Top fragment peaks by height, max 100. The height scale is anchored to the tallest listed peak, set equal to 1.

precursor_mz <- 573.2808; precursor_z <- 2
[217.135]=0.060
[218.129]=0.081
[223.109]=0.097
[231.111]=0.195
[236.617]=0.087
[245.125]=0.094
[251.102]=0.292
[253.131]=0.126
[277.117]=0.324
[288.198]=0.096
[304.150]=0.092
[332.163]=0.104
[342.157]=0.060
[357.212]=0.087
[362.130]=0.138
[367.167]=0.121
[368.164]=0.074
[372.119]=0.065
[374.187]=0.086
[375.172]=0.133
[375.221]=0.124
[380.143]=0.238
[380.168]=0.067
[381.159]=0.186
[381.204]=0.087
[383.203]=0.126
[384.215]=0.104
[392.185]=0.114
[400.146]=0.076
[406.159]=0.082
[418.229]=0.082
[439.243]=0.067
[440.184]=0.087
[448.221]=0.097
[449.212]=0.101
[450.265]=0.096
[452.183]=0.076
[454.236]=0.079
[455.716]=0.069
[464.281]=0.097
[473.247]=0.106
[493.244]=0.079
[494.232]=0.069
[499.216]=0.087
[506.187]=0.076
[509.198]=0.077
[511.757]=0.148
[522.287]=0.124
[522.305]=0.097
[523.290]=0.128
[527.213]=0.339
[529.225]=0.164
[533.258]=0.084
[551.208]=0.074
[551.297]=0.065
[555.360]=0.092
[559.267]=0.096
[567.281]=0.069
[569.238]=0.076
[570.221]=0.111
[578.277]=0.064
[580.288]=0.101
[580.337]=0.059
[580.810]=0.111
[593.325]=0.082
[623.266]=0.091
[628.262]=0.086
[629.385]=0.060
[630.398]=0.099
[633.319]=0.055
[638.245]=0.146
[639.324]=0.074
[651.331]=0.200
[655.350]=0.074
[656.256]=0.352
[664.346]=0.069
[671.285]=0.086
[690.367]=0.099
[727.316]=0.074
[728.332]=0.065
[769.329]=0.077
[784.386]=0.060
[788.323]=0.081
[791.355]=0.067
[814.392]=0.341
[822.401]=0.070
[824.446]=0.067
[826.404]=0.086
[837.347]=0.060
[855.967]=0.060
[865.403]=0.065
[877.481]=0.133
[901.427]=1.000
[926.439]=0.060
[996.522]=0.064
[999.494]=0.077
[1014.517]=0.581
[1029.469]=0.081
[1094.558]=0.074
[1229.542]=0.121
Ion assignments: 901.43 [y_7] | 1014.52 [y_8] | 814.39 [y_6] | 527.21 [internal SYEF] | 380.14 [internal SYE] | 651.33 [y_5] | 362.13 [internal SYE-H2O] | 253.13 [y_4-NH3++] | 375.22 [y_3] | 522.29 [y_4] | 332.16 [b_3] | 357.21 [y_3-H2O] | 406.16 [internal EFE] | 217.14 [a_2] | 633.32 [y_5-H2O]
Putative peptide: MISYEFEVK
Confidence: 0.99
Alternatives: none close
Modified residues: none
Calculated mass: 1144.5474 Da
Mass error: -0.3 ppm
Measured neutral mass: 1144.547 Da

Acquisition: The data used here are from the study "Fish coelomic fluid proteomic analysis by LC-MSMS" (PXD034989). Proteins were subjected to digestion with trypsin. Spectrometer: timsTOF Pro.